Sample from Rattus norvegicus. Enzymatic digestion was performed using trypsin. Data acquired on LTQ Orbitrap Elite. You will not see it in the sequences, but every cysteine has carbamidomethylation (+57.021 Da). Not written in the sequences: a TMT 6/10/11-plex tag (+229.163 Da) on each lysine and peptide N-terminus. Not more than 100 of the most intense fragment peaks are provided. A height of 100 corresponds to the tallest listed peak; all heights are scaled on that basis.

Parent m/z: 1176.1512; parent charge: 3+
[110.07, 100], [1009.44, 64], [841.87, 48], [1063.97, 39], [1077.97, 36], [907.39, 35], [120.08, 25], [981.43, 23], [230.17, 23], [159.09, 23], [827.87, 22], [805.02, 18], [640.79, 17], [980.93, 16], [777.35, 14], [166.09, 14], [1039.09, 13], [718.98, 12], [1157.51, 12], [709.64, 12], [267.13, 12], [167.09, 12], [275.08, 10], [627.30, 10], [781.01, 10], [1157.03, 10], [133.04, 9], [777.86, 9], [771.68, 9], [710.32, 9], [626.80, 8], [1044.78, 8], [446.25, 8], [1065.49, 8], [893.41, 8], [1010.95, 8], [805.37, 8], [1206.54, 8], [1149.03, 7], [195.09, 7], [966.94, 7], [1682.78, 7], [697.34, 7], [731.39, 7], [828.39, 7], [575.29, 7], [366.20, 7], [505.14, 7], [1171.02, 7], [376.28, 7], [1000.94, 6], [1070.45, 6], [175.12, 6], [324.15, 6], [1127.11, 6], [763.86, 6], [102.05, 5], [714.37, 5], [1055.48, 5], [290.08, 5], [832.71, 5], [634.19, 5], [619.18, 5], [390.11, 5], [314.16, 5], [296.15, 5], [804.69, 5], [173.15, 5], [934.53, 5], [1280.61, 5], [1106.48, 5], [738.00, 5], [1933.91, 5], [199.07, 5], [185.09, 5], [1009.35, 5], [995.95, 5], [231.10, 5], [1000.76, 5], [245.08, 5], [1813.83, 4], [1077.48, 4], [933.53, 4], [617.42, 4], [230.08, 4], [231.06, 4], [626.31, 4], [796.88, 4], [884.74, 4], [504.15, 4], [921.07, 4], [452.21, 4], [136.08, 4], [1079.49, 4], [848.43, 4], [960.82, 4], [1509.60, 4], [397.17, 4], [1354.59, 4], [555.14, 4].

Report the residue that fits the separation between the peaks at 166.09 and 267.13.
The gap is 101.04, which matches threonine (T), residue mass 101.05.

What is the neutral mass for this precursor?
3525.432 Da, which is the difference m/z − 1.00728 multiplied by 3.

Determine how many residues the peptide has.
Residues: 26.

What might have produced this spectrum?
SEERPYCEICEMFGHWATNCNDDETF
Confidence: confident, 99%

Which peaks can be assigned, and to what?
166.09 -> y1; 267.13 -> y2; 446.25 -> b2; 575.29 -> b3; 731.39 -> b4; 366.20 -> b4++; 640.79 -> b8++; 697.34 -> b9++; 777.35 -> b10++; 841.87 -> b11++; 907.39 -> b12++; 980.93 -> b13++; 1009.44 -> b14++; 1077.97 -> b15++; 1171.02 -> b16++; 714.37 -> b4-NH3; 167.09 -> int GH-CO; 195.09 -> int GH; 230.08 -> int ND; 231.06 -> int DD; 231.10 -> int ET; 245.08 -> int DE; 275.08 -> int NC; 290.08 -> int CE; 296.15 -> int HW-CO; 324.15 -> int HW; 390.11 -> int CND; 452.21 -> int GHWA; 504.15 -> int NCND; 505.14 -> int CNDD; 102.05 -> E immonium; 110.07 -> H immonium; 120.08 -> F immonium; 133.04 -> C(cam) immonium; 136.08 -> Y immonium; 159.09 -> W immonium; 230.17 -> tag ion; 981.43 -> b13++ 13C